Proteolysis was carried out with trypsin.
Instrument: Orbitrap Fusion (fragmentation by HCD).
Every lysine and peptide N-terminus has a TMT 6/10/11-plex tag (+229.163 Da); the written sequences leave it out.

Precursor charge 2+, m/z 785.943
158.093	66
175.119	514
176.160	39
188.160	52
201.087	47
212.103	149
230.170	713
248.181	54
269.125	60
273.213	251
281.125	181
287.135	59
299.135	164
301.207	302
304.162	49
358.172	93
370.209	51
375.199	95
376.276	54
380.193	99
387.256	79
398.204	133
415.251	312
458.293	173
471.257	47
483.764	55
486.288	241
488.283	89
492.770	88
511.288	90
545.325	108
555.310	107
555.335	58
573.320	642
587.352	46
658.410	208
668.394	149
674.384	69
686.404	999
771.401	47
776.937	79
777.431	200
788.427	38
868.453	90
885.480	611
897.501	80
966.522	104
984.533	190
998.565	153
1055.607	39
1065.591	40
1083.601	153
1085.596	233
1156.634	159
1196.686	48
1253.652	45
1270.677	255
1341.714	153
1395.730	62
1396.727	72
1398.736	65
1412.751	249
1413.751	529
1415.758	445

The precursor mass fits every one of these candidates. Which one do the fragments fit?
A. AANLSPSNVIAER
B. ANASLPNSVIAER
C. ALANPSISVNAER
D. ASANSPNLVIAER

Option B. The counts of b and y ions that match are 15 for A, 21 for B, 7 for C and 12 for D.

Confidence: very strong
Explained peaks:
686.404	b5
230.170	cleaved tag
573.320	b4
885.480	y8
175.119	y1
415.251	b2
301.207	b1
1270.677	y12
273.213	a1
486.288	b3
1085.596	y10
658.410	a5
777.431	p-NH3++
984.533	b8
281.125	int. PNS-H2O
458.293	a3
299.135	int. PNS
1156.634	y11
1083.601	b9
998.565	y9
668.394	b5-H2O
212.103	int. PN
398.204	int. PNSV
545.325	a4
555.310	b4-H2O
966.522	b8-H2O
375.199	y3
358.172	y3-NH3
868.453	y8-NH3
511.288	int. PNSVI
488.283	y4
897.501	b7
387.256	a2
776.937	p-H2O++
674.384	y6
158.093	y1-NH3
287.135	y2-NH3
304.162	y2
1196.686	b10
201.087	int. AE
471.257	y4-NH3
771.401	y7-NH3
587.352	y5
1253.652	y12-NH3
1065.591	b9-H2O
1055.607	a9
788.427	y7